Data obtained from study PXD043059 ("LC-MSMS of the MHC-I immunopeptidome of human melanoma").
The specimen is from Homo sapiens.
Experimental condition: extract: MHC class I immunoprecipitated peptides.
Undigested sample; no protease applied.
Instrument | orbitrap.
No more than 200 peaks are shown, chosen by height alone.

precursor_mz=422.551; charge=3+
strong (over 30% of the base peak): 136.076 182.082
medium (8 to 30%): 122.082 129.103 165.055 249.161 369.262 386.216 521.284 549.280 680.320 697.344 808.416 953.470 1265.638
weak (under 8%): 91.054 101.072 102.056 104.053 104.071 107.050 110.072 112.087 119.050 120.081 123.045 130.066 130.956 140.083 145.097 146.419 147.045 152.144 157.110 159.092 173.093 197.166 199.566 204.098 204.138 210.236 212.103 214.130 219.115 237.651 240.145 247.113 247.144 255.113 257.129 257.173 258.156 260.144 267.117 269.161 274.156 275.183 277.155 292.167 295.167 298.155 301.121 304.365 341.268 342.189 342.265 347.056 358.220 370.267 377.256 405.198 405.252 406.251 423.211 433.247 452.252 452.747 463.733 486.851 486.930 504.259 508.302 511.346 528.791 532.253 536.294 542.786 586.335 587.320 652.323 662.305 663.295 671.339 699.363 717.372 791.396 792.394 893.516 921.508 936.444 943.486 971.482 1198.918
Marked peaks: [(182.082, "y1"), (295.167, "y2"), (717.372, "y5"), (258.156, "b2"), (386.216, "b3"), (549.280, "b4"), (680.320, "b5"), (808.416, "b6"), (971.482, "b7"), (542.786, "b8++"), (277.155, "y2-H2O"), (240.145, "b2-H2O"), (532.253, "b4-NH3"), (662.305, "b5-H2O"), (663.295, "b5-NH3"), (791.396, "b6-NH3"), (953.470, "b7-H2O"), (358.220, "a3"), (521.284, "a4"), (652.323, "a5"), (943.486, "a7"), (1265.638, "prec"), (260.144, "MK internal"), (292.167, "KY internal"), (405.252, "KYL internal"), (423.211, "YMK internal"), (536.294, "MKYL internal"), (101.072, "immonium Q"), (104.053, "immonium M"), (112.087, "immonium R-NH3"), (136.076, "immonium Y"), (406.251, "KYL internal M+1"), (792.394, "b6-NH3 M+1")]
Peptide call: RTQYMKYLY
Estimated confidence: very high, 99%
Other candidates: none
Mods: none | Elemental formula: C59H88N14O15S | Measured neutral mass: 1264.631 Da | Residues whose order the peaks leave open: R1-T2